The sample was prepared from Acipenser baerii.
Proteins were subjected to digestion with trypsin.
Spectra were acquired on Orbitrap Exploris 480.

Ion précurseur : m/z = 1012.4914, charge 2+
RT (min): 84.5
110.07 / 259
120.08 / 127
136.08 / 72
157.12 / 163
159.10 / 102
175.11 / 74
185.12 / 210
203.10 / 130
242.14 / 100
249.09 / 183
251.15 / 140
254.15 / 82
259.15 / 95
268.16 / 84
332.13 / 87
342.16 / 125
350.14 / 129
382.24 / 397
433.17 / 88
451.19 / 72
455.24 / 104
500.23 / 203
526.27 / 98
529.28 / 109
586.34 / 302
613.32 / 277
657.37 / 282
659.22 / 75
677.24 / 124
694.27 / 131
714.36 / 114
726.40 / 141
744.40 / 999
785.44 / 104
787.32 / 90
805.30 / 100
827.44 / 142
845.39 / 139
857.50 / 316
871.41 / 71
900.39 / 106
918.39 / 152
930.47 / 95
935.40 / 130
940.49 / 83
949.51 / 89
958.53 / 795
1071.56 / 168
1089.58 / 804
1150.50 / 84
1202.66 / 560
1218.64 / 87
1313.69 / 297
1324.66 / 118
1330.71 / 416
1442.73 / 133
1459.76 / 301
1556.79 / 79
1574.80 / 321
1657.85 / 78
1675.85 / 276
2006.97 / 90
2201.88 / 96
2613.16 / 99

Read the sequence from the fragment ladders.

In neutral form, the 2+ precursor at m/z 1012.4914 has a mass of 2022.968 Da.

y ladder from the C-terminus, baseline water + proton = 19.018:
y ion 382.24: +363.22 = a gap, left open
y ion 586.34: +204.10 = a gap, perhaps F + G
y ion 657.37: +71.03 = A
y ion 744.40: +87.03 = S
y ion 857.50: +113.10 = L/I
y ion 958.53: +101.03 = T
y ion 1089.58: +131.05 = M
y ion 1202.66: +113.08 = L/I
y ion 1330.71: +128.05 = Q
y ion 1459.76: +129.05 = E
Intact peptide (MH+) less the final y ion: 564.22 = a gap, left open

The b-ion series, read from the N-terminus, with a start of 1.007 (one proton):
b2 203.10: +202.09 = a gap, perhaps A + M, or T + T
b3 350.14: +147.04 = M(+15.99)
b4 451.19: +101.05 = T
b6 694.27: +243.08 = a gap, perhaps D + Q, or E + N
b8 935.40: +241.13 = a gap, perhaps L/I + Q

Given the precursor mass, the b ion at 451.19 and the y ion at 1459.76 break bonds that are 114.03 apart: N

The steps fix <202.09>M[Oxidation]TNEQLMTLSA<204.10><363.22>, where a mass stands for residues that they leave open. Read L as L or I.

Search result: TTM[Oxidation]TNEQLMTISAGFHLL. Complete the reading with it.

202.09 Da is TT, whose residues add up to 202.095.
204.10 Da is GF, whose residues add up to 204.090.
363.22 Da is HLL, whose residues add up to 363.227.
Total: 2022.975 Da calculated, 2022.968 Da from the precursor.

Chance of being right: 99%
Peaks accounted for: 110.07 = imm(H) | 203.10 = b2 | 249.09 = internal TM[Oxidation] | 251.15 = internal HL | 332.13 = b3-18 | 342.16 = internal GFH | 350.14 = b3 | 382.24 = y3 | 433.17 = b4-18 | 451.19 = b4 | 455.24 = internal GFHL | 586.34 = y5 | 657.37 = y6 | 677.24 = b6-17 | 694.27 = b6 | 726.40 = y7-18 | 744.40 = y7 | 805.30 = b7-17 | 857.50 = y8 | 918.39 = b8-17 | 935.40 = b8 | 958.53 = y9 | 1071.56 = y10-18 | 1089.58 = y10 | 1202.66 = y11 | 1313.69 = y12-17 | 1330.71 = y12 | 1442.73 = y13-17 | 1459.76 = y13 | 1556.79 = y14-17 | 1657.85 = y15-17